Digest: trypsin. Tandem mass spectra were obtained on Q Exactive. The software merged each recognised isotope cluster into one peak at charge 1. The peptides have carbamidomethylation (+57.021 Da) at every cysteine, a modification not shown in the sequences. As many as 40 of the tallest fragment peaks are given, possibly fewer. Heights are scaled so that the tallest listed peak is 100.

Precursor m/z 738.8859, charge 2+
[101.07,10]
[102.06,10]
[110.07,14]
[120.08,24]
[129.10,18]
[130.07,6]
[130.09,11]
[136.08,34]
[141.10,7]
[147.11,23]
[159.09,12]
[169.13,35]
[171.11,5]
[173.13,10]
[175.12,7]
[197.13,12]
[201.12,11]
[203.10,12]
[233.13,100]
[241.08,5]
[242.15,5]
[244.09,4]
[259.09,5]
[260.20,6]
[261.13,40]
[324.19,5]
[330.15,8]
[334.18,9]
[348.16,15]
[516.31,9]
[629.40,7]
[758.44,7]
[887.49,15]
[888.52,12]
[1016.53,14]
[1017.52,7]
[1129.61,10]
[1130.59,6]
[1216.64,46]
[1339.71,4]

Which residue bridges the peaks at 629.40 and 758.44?
The gap amounts to 129.04; the matching residue is glutamate (E) at residue mass 129.04.

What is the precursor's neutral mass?
Neutral mass = 2 × (m/z − 1.00728) = 1475.757 Da.

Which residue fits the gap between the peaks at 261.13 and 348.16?
Delta = 87.03; match: serine (S) (residue mass 87.03).

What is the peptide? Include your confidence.
M(+15.99)ISLEEELQQIK
Match confidence: near certain, 99%

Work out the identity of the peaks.
immonium Q	101.07
immonium E	102.06
y1-H2O+	129.10
y1-NH3+	130.09
y1+	147.11
internal IS-CO	173.13
b2-CH4SO+	197.13
internal IS	201.12
a2+	233.13
internal EE-H2O	241.08
internal LQ	242.15
internal EE	259.09
y2+	260.20
b2+	261.13
b3-H2O+	330.15
b3+	348.16
y4+	516.31
y5+	629.40
y6+	758.44
y7+	887.49
y8+	1016.53
y9+	1129.61
y10+	1216.64

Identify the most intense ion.
The ion a2+ accounts for m/z 233.13: the first 2 residues (MI), charge 1+, minus CO.

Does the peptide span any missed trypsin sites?
None were missed.

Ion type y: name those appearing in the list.
y1, y2, y4, y5, y6, y7, y8, y9 and y10.